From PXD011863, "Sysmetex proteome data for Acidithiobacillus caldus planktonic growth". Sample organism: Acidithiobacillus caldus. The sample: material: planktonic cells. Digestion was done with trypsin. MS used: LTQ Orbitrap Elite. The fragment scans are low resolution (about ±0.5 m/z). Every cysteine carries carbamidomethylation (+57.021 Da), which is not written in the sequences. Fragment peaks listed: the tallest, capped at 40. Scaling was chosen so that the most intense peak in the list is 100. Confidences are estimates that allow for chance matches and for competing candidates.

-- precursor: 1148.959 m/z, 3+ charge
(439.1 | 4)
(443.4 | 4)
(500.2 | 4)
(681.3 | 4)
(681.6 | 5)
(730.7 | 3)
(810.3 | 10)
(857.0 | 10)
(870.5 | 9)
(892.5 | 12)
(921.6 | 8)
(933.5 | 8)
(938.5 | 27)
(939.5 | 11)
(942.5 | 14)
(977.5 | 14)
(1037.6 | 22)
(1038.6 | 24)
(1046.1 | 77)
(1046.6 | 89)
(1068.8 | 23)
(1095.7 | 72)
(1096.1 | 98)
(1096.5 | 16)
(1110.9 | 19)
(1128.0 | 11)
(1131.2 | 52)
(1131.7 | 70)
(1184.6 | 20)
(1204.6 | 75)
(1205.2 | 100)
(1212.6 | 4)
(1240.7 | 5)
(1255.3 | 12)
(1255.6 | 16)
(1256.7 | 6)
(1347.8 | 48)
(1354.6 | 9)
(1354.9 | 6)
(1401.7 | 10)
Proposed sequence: [+43.0058]-AQPVELADAVFAVPYNEALLHQVVVAQLAGLR
Est. probability: 0.40
Assigned peaks:
1205.2  y22²⁺
1096.1  y20²⁺
1046.6  y19²⁺
1131.2  y21²⁺
938.5  b9
1037.6  b10
1184.6  b11
1255.6  b12
939.5  b9 13C
1354.6  b13
1256.7  b12 13C
681.3  b6
439.1  b4
730.7  y20³⁺